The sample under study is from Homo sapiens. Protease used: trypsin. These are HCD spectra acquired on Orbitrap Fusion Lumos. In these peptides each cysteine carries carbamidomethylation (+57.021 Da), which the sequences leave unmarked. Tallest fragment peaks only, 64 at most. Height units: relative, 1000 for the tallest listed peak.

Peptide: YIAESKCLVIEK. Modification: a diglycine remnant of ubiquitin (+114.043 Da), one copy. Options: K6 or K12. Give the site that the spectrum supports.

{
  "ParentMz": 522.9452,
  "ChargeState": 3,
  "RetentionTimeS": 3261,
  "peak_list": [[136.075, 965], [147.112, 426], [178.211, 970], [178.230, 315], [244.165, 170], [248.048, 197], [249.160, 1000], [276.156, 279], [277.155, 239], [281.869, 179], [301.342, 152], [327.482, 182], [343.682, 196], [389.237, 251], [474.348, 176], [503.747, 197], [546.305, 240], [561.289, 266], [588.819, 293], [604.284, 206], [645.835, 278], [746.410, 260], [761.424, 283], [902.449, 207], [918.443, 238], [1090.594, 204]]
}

Judged by y1+ at 147.112, y2+ at 276.156 and y6+ at 761.424, the fit is to K6 and not to K12. The position is K6, as in YIAESK(gg)CLVIEK.

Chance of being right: 0.99
Annotated peaks: 136.075 imm(Y); 147.112 y1+; 249.160 a2+; 276.156 y2+; 277.155 b2+; 389.237 y3+; 645.835 y10++; 761.424 y6+; 1090.594 y8+